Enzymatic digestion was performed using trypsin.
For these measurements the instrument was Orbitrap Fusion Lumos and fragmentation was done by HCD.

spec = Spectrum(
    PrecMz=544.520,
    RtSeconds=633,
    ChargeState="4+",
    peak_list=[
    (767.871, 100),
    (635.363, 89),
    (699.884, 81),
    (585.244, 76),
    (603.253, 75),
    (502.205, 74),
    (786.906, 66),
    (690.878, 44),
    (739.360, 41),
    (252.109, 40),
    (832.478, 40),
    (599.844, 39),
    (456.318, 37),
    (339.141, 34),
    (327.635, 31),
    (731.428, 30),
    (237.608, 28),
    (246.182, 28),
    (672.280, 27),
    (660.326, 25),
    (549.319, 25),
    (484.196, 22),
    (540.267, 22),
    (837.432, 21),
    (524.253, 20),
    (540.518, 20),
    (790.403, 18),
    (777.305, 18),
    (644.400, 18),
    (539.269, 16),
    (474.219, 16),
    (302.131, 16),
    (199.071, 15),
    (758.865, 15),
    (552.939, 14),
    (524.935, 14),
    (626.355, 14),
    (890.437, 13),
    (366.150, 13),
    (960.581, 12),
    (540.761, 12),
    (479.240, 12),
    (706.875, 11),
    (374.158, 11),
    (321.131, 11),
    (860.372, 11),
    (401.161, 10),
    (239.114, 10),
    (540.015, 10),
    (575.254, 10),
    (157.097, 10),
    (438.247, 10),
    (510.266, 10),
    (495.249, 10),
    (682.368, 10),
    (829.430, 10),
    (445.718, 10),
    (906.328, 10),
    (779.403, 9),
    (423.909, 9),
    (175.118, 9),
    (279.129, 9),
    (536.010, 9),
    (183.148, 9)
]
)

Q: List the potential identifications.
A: HNSYTC(pam)EATHKTSTSPIVK (very likely)

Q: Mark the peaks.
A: 239.114 internal TH | 246.182 y2 | 252.109 b2 | 302.131 b5 2+ | 321.131 b3-H2O | 339.141 b3 | 423.909 y12 3+ | 438.247 internal ATHK | 456.318 y4 | 484.196 b4-H2O | 502.205 b4 | 524.935 y14 3+ | 540.015 parent-H2O 4+ | 540.267 parent-NH3 4+ | 540.518 parent-NH3 4+ isotope | 549.319 y10 2+ | 575.254 a5 | 585.244 b5-H2O | 599.844 y11 2+ | 603.253 b5 | 626.355 y12-H2O 2+ | 635.363 y12 2+ | 644.400 y6 | 690.878 y13-H2O 2+ | 699.884 y13 2+ | 731.428 y7 | 777.305 b6 | 786.906 y14 2+ | 832.478 y8 | 837.432 y15 2+ | 860.372 b15 2+ | 960.581 y9

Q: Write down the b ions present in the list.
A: b2, b3, b4, b5, b6 and b15.